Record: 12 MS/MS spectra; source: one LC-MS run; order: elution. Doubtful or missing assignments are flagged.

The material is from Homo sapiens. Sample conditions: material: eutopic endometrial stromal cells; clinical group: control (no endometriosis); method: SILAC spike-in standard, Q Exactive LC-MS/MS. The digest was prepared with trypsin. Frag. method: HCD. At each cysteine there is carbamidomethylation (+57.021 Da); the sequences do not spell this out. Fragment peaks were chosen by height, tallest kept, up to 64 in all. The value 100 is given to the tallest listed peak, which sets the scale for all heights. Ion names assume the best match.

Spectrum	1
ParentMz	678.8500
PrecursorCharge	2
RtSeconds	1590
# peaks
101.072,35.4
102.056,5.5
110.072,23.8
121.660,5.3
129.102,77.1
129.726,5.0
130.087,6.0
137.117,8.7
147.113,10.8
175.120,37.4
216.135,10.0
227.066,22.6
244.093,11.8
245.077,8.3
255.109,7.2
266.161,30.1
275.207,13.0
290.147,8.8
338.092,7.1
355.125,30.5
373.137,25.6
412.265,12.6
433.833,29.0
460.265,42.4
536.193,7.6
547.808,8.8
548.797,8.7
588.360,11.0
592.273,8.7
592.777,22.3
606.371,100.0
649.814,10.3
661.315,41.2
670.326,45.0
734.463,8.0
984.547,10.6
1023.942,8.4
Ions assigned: 101.07 = Q immonium | 102.06 = a1 | 110.07 = H immonium | 129.10 = y1-H2O | 130.09 = y1-NH3 | 147.11 = y1 | 216.14 = internal-SK | 227.07 = b2-H2O | 244.09 = internal-DQ | 245.08 = b2 | 266.16 = internal-HK | 275.21 = y2 | 355.13 = b3-H2O | 373.14 = b3 | 412.27 = y3 | 460.27 = internal-KPPH | 536.19 = b4 | 547.81 = y9-H2O²⁺ | 606.37 = y5 | 670.33 = p-NH3²⁺ | 734.46 = y6 | 984.55 = y8
Candidate peptides:
#1 EDQYSKPPHKK [firm, 99%]
Precursor error: +1.5 ppm; Share of listed intensity explained: 71%; Observed mass: 1355.685 Da

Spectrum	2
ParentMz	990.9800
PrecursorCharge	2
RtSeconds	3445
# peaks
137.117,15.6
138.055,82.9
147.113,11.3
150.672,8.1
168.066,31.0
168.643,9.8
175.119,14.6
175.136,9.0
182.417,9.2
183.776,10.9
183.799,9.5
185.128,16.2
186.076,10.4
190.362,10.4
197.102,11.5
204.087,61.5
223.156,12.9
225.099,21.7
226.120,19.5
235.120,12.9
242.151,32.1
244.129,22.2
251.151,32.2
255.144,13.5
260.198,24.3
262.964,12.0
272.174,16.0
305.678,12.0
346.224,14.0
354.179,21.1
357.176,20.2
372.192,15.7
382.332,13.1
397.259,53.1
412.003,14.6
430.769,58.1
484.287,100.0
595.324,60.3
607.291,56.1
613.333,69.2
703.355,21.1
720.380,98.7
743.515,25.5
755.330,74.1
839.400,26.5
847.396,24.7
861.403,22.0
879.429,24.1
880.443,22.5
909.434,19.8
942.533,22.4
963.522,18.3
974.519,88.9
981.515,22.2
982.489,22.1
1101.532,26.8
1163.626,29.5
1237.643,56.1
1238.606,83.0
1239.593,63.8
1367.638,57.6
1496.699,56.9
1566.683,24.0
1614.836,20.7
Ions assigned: 147.11 = y1 | 242.15 = b2 | 260.20 = y2 | 357.18 = b3 | 397.26 = y3 | 484.29 = y4 | 595.32 = b5-H2O | 613.33 = b5 | 861.40 = y14-NH3²⁺ | 879.43 = b7 | 1101.53 = y9 | 1238.61 = y10 | 1367.64 = b11 | 1496.70 = b12 | 1566.68 = b13-NH3
Candidate peptides:
#1 LQDKQEHCSQLESHLK via the M+1 peak [tentative, 60%]
#2 LQDKQ(deam)EHCSQLESHLK [speculative, 30%]
Either deamidation, or the instrument picked a heavier isotope.
Observed mass: 1979.945 Da (M+1 peak)

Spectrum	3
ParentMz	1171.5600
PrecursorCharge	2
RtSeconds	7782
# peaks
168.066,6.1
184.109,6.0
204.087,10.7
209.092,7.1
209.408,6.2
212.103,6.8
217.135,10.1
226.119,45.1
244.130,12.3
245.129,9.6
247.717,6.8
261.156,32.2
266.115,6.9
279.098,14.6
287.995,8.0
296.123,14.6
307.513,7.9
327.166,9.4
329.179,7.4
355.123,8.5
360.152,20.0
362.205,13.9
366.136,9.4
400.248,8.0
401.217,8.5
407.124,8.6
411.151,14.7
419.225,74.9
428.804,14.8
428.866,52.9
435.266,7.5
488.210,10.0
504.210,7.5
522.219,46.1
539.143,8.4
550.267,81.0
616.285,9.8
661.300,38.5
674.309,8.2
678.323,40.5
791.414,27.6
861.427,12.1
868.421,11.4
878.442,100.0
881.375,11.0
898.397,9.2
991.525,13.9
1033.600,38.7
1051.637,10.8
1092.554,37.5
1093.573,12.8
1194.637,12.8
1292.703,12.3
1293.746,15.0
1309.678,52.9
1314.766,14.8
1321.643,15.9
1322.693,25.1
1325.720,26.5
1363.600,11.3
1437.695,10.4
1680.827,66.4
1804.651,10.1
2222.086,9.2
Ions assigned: 217.14 = internal-PF-CO | 244.13 = y2-NH3 | 245.13 = internal-PF | 261.16 = y2 | 362.21 = y3 | 401.22 = y4-H2O | 419.23 = y4 | 550.27 = y5 | 661.30 = y6-NH3 | 678.32 = y6 | 791.41 = y7 | 878.44 = y8 | 991.53 = y9 | 1680.83 = y15
Candidate peptides:
#1 (ac)-M(ox)QTDKPFDQTTISLQMGTNK [firm, 99%]
Precursor error: +5.3 ppm; Share of listed intensity explained: 41%; Observed mass: 2341.105 Da

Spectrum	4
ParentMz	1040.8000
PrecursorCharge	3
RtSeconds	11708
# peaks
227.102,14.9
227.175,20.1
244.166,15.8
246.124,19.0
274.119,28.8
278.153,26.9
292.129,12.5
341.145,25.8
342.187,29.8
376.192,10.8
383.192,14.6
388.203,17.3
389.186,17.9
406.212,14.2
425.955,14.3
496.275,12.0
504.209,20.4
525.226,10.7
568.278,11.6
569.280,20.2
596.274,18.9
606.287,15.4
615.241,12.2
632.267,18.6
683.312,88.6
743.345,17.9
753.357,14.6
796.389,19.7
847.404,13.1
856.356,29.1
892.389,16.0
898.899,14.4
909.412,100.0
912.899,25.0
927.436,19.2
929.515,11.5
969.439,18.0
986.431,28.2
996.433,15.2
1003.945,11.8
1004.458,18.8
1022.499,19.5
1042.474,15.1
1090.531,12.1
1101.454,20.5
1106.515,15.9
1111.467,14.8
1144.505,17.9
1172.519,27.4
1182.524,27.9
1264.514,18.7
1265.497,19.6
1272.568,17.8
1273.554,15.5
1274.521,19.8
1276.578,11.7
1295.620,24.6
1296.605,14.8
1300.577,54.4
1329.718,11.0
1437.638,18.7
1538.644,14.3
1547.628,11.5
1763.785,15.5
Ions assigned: 227.10 = internal-PE | 227.18 = internal-LL | 278.15 = y2 | 292.13 = internal-YQ | 341.15 = internal-PEN | 342.19 = b3 | 388.20 = y3-H2O | 389.19 = y3-NH3 | 406.21 = y3 | 504.21 = internal-PENY | 525.23 = internal-HCNL | 568.28 = b5 | 569.28 = y4 | 632.27 = internal-PENYQ | 683.31 = b6 | 753.36 = y12-NH3²⁺ | 796.39 = b7 | 856.36 = b14²⁺ | 892.39 = y7-NH3 | 909.41 = y7 | 912.90 = b15²⁺ | 927.44 = b8 | 969.44 = b16²⁺ | 1022.50 = y8 | 1172.52 = b10 | 1182.52 = y9 | 1276.58 = y20²⁺ | 1295.62 = y10 | 1300.58 = b11 | 1437.64 = b12
Candidate peptides:
#1 NARPEDLMNMQHCNLLCLPENYQMK via the M+1 peak [good, 90%]
Share of listed intensity explained: 59%; Observed mass: 3119.378 Da (M+1 peak)

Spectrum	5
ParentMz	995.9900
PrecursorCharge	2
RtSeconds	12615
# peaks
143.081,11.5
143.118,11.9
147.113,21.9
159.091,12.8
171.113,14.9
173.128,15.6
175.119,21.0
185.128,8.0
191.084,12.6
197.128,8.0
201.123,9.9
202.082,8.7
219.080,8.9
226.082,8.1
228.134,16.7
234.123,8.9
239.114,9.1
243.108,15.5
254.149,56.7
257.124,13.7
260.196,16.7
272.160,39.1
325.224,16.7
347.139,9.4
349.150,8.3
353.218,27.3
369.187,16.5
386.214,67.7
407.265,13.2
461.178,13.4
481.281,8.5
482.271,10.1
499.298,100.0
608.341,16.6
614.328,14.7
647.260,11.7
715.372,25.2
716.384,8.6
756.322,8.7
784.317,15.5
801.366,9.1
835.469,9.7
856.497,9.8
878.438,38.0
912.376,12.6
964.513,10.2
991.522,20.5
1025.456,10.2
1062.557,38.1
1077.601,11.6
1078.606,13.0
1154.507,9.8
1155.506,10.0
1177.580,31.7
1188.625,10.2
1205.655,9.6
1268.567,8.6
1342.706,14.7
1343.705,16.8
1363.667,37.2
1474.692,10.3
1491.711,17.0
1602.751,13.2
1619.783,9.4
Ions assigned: 143.12 = a2 | 159.09 = W immonium | 171.11 = b2 | 173.13 = internal-TV-CO | 175.12 = y1 | 185.13 = internal-AL | 201.12 = internal-TV | 228.13 = internal-VQ | 254.15 = b3-H2O | 257.12 = internal-QQ | 272.16 = b3 | 353.22 = b4-H2O | 369.19 = y3-NH3 | 386.21 = y3 | 481.28 = b5-H2O | 482.27 = y4-NH3 | 499.30 = y4 | 614.33 = y5 | 715.37 = y6 | 878.44 = y7 | 991.52 = y8 | 1062.56 = y9 | 1177.58 = y10 | 1363.67 = y11 | 1474.69 = b13-NH3 | 1491.71 = b13 | 1602.75 = y13-NH3 | 1619.78 = y13
Candidate peptides:
#1 GLTVQQWDALYTDLPNR via the M+1 peak [good, 90%]
Share of listed intensity explained: 63%; Observed mass: 1989.965 Da (M+1 peak)

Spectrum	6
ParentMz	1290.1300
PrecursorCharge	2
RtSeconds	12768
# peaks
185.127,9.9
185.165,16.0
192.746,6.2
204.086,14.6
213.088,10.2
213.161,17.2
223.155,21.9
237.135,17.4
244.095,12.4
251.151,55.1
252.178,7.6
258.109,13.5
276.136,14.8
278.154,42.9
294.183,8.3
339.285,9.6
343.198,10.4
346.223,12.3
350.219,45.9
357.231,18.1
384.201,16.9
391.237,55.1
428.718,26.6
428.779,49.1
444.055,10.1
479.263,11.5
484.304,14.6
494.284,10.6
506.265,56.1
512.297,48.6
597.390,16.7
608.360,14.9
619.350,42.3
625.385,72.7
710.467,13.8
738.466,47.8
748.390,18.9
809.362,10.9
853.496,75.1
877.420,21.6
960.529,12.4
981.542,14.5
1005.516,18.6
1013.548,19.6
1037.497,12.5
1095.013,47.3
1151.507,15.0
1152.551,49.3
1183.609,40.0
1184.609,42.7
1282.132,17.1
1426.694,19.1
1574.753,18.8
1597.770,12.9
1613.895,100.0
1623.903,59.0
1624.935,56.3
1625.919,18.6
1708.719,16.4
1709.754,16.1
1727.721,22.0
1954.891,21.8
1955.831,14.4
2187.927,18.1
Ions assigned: 223.16 = internal-HL-CO | 237.14 = internal-VH | 244.10 = internal-DQ | 251.15 = internal-HL | 258.11 = internal-QE | 276.14 = internal-FQ | 278.15 = y2 | 350.22 = internal-VHL | 357.23 = b3-H2O | 384.20 = internal-FVH | 391.24 = y3 | 479.26 = internal-HLLD | 484.30 = a4 | 494.28 = b4-H2O | 506.27 = y4 | 512.30 = b4 | 597.39 = a5 | 608.36 = b5-NH3 | 619.35 = y5 | 625.39 = b5 | 738.47 = b6 | 748.39 = y6 | 853.50 = b7 | 877.42 = y7 | 981.54 = b8 | 1037.50 = b17²⁺ | 1095.01 = b18²⁺ | 1152.55 = y9 | 1183.61 = b10 | 1184.61 = b10 M+1 | 1574.75 = b13 | 1708.72 = y14-H2O | 1709.75 = y14-NH3 | 1954.89 = y16
Candidate peptides:
#1 KFVHLLDQSDQ(deam)DFQEELDLMK [tentative, 60%]
#2 KFVHLLDQSDQDFQEELDLMK via the M+1 peak [speculative, 25%]
#3 KFVHLLDQSDQDFQ(deam)EELDLMK [speculative, 10%]
Observed mass: 2578.245 Da

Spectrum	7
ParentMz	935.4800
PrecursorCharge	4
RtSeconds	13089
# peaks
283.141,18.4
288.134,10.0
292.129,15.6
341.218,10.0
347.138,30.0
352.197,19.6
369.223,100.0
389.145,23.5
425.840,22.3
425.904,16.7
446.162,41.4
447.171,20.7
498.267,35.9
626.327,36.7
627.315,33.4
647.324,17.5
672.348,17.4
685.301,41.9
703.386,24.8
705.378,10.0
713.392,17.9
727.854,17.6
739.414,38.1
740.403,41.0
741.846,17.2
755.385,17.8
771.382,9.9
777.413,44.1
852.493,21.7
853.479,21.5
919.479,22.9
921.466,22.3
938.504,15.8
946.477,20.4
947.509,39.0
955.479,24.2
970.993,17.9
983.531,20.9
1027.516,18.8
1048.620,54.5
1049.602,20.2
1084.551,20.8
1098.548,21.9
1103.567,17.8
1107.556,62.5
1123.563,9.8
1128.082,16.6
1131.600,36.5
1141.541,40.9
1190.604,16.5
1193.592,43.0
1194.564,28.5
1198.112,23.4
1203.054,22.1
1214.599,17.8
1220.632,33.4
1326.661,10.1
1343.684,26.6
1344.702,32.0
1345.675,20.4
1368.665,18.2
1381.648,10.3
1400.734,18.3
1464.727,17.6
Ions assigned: 341.22 = internal-NLL | 352.20 = y3-NH3 | 369.22 = y3 | 498.27 = y4 | 626.33 = y5 | 672.35 = y12²⁺ | 713.39 = b6 | 739.41 = y6 | 755.39 = b13-NH3²⁺ | 777.41 = y14-H2O²⁺ | 852.49 = y7 | 921.47 = b16²⁺ | 970.99 = b17²⁺ | 1084.55 = b19²⁺ | 1098.55 = y20-NH3²⁺ | 1326.66 = y12-NH3 | 1343.68 = y12
Candidate peptides:
#1 KREDAITQQNTIQN(deam)EAVNLLDPGSSYLLQEPPR [speculative, 25%]
#2 KREDAITQQN(deam)TIQNEAVNLLDPGSSYLLQEPPR [speculative, 15%]
#3 KREDAITQQNTIQNEAVNLLDPGSSYLLQEPPR via the M+1 peak [speculative, 15%]
#4 KREDAITQQNTIQ(deam)NEAVNLLDPGSSYLLQEPPR [speculative, 10%]
Observed mass: 3737.891 Da

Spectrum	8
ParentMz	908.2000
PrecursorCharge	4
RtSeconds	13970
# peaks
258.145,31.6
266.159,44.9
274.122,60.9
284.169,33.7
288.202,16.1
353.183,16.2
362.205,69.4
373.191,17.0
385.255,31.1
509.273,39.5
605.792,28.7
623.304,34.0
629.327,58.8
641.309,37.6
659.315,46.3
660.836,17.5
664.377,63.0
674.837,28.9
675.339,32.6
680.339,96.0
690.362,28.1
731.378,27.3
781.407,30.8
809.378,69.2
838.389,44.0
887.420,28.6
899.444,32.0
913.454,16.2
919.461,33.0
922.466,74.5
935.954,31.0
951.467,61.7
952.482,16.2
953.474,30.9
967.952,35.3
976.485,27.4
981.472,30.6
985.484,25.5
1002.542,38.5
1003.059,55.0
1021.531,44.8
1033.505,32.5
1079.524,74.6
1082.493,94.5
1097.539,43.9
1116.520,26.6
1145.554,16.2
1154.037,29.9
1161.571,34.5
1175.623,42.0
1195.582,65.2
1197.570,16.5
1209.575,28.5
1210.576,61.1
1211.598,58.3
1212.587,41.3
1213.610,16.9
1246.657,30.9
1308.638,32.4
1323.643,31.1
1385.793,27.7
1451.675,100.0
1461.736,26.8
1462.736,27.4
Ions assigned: 258.15 = y2-NH3 | 274.12 = internal-LC | 362.21 = y3 | 509.27 = y4 | 641.31 = b6-H2O | 659.32 = b6 | 675.34 = b12²⁺ | 680.34 = y6 | 781.41 = b14²⁺ | 809.38 = y7 | 919.46 = b16²⁺ | 922.47 = y8 | 976.49 = b17²⁺ | 1033.51 = b18²⁺ | 1082.49 = y9 | 1097.54 = b19²⁺ | 1161.57 = b20²⁺ | 1195.58 = y10 | 1212.59 = b11 | 1462.74 = b13
Candidate peptides:
#1 STSVFHPELVN(deam)HIVFENNQQLLCLEGNFSQK [good, 95%]
Precursor error: +2.4 ppm; Share of listed intensity explained: 39%; Observed mass: 3628.771 Da

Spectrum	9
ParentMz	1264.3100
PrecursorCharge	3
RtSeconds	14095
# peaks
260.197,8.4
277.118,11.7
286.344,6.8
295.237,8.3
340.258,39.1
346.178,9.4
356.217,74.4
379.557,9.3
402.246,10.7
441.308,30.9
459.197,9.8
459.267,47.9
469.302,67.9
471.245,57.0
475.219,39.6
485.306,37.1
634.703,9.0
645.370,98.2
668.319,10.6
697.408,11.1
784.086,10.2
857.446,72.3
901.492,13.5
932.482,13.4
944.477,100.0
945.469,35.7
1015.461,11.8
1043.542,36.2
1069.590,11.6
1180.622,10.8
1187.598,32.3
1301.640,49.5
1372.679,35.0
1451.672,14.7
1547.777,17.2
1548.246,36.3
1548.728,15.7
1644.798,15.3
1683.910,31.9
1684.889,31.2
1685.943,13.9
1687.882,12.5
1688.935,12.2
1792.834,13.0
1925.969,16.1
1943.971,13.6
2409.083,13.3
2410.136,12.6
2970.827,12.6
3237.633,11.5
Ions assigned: 277.12 = internal-FE | 340.26 = b3 | 346.18 = internal-PTF | 356.22 = internal-ILE | 402.25 = y4 | 441.31 = a4 | 459.27 = y5 | 469.30 = b4 | 471.25 = internal-LELD | 475.22 = internal-PTFE | 645.37 = y7 | 697.41 = b6 | 857.45 = y9 | 944.48 = y10 | 1043.54 = y11 | 1187.60 = y13 | 1301.64 = y14 | 1372.68 = y15 | 1644.80 = y18 | 2410.14 = y25
Candidate peptides:
#1 LILELDPTFEPIPTHMN(deam)ALGSQANGSVSPDSVGGGLR [tentative, 55%]
#2 LILELDPTFEPIPTHMNALGSQANGSVSPDSVGGGLR via the M+1 peak [speculative, 35%]
Either deamidation, or the instrument picked a heavier isotope.
Observed mass: 3789.908 Da

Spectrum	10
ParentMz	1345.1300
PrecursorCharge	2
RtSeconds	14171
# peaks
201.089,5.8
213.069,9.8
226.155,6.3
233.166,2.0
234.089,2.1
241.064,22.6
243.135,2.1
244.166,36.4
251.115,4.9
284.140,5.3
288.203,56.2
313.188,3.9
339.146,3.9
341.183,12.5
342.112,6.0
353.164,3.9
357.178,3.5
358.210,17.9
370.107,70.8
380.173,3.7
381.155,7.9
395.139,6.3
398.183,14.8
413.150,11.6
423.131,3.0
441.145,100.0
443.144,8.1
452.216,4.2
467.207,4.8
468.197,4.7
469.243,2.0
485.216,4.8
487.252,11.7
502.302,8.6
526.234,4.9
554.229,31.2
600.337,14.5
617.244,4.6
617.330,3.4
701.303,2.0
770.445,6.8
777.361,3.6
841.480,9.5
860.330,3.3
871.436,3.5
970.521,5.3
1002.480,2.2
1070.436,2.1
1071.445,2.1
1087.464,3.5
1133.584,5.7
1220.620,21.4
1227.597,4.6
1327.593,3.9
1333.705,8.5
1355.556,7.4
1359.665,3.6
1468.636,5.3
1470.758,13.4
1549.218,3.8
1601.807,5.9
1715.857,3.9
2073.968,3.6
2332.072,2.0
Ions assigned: 226.16 = y2-H2O | 244.17 = y2 | 341.18 = y3-NH3 | 357.18 = internal-ENL | 358.21 = y3 | 380.17 = b3-H2O | 381.16 = b3-NH3 | 398.18 = b3 | 467.21 = b4-H2O | 469.24 = y4-H2O | 485.22 = b4 | 487.25 = y4 | 600.34 = y5 | 617.24 = internal-PWSMD | 770.45 = y7 | 841.48 = y8 | 860.33 = b7 | 970.52 = y9 | 1070.44 = b9-NH3 | 1071.45 = b9-NH3 M+1 | 1087.46 = b9 | 1133.58 = y10 | 1220.62 = y11 | 1333.71 = y12 | 1355.56 = b11 | 1468.64 = b12 | 1470.76 = y13 | 1601.81 = y14
Candidate peptides:
#1 NPWSMDENLMHISYEAGILENPK via the M+1 peak [good, 90%]
Share of listed intensity explained: 37%; Observed mass: 2688.245 Da (M+1 peak)

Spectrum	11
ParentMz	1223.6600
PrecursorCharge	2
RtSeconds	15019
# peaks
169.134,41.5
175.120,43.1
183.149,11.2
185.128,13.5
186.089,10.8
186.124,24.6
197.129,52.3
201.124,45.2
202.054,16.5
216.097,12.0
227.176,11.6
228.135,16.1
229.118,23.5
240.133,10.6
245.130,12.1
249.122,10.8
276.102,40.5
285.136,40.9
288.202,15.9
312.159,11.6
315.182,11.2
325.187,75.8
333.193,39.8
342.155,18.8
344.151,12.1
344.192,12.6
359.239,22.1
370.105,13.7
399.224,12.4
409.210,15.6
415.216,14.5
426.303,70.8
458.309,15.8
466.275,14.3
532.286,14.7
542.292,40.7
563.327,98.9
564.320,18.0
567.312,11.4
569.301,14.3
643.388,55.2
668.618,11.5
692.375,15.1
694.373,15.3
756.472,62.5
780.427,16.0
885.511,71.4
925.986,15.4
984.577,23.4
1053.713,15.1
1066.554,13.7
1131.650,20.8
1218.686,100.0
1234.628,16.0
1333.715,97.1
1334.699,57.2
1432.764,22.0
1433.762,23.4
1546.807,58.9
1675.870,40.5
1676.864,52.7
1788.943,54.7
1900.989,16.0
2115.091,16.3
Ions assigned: 169.13 = internal-PV-CO | 175.12 = y1 | 185.13 = internal-AL | 186.09 = internal-GQ | 186.12 = b2 | 197.13 = internal-PV | 201.12 = internal-VE-CO | 228.14 = internal-VQ | 229.12 = internal-VE | 245.13 = internal-FP | 288.20 = y2 | 315.18 = b3-H2O | 325.19 = internal-PVQ | 333.19 = b3 | 359.24 = y3 | 399.22 = internal-VELG | 458.31 = y4 | 567.31 = internal-PVQLE | 643.39 = y6 | 756.47 = y7 | 885.51 = y8 | 984.58 = y9 | 1131.65 = y10 | 1218.69 = y11 | 1333.72 = y12 | 1432.76 = y13 | 1433.76 = y13 M+1 | 1546.81 = y14 | 1675.87 = y15 | 1676.86 = y15 M+1 | 1788.94 = y16
Candidate peptides:
#1 GKFPVQLENVDSFVELGQVALR via the M+1 peak [good, 90%]
Share of listed intensity explained: 62%; Observed mass: 2445.305 Da (M+1 peak)

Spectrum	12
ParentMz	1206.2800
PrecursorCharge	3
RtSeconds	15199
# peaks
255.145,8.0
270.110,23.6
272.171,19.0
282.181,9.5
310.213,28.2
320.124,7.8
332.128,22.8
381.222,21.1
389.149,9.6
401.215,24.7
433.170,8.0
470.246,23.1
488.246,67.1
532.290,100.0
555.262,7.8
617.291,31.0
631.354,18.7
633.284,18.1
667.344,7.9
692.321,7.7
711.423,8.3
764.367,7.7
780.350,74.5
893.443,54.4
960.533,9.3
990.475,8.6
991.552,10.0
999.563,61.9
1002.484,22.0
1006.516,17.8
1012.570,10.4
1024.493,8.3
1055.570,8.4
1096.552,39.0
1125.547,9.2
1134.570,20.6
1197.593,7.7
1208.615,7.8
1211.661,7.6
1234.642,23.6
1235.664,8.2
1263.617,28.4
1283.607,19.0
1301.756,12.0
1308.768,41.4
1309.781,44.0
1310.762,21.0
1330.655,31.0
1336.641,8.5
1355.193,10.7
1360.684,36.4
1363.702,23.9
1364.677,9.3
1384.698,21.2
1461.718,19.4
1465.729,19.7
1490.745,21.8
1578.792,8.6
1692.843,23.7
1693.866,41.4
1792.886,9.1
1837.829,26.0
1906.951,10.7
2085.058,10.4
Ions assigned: 401.22 = y3 | 488.25 = y4 | 617.29 = y5 | 711.42 = b6 | 780.35 = y6 | 893.44 = y7 | 1006.52 = y8 | 1134.57 = y9 | 1208.62 = b11-H2O | 1263.62 = y10 | 1330.66 = y24-NH3²⁺ | 1384.70 = b13 | 1490.75 = y12
Candidate peptides:
#1 KPCVLILDDATSALDANSQLQVEQLLYESPER via the M+1 peak [fair, 75%]
#2 KPCVLILDDATSALDAN(deam)SQLQVEQLLYESPER [speculative, 5%]
Either deamidation, or the instrument picked a heavier isotope.
Observed mass: 3615.818 Da (M+1 peak)